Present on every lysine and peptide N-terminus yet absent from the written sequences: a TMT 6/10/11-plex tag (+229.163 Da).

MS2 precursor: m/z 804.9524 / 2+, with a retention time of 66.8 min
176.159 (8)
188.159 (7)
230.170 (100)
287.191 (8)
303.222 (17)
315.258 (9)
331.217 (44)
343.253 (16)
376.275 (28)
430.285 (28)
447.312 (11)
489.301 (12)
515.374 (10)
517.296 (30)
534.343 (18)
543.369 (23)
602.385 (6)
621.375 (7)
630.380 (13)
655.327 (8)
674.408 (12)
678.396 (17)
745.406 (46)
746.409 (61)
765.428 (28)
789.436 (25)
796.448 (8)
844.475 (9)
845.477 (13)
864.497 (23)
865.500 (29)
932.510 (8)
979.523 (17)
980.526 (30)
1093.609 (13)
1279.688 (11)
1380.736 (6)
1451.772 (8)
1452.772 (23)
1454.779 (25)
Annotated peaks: 376.28 = y1, 447.31 = y2, 534.34 = y3, 621.38 = y4, 678.40 = y5, 765.43 = y6, 864.50 = y7, 979.52 = y8, 331.22 = b1, 517.30 = b2, 630.38 = b3, 745.41 = b4, 844.48 = b5, 430.29 = y2-NH3, 303.22 = a1, 489.30 = a2, 602.39 = a3, 230.17 = tag ion
Leading candidate: TWIDVSGSSAK
Confidence: secure, 99%
Formula: C66[13C]8H119N15[15N]2O22
Precursor neutral mass: 1607.890 Da
Order not shown by the fragments: none

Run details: Taxonomy: Drosophila melanogaster. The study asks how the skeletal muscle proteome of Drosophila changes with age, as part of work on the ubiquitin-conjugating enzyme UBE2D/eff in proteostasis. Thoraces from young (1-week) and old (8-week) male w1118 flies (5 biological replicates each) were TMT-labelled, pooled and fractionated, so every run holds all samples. Experimental condition: run type: fraction series; strain: w1118; material: thorax (skeletal muscle), male; mixed conditions: age 1 week and 8 weeks; fraction: 3. The digest was prepared with trypsin. Measured on Orbitrap Fusion (HCD).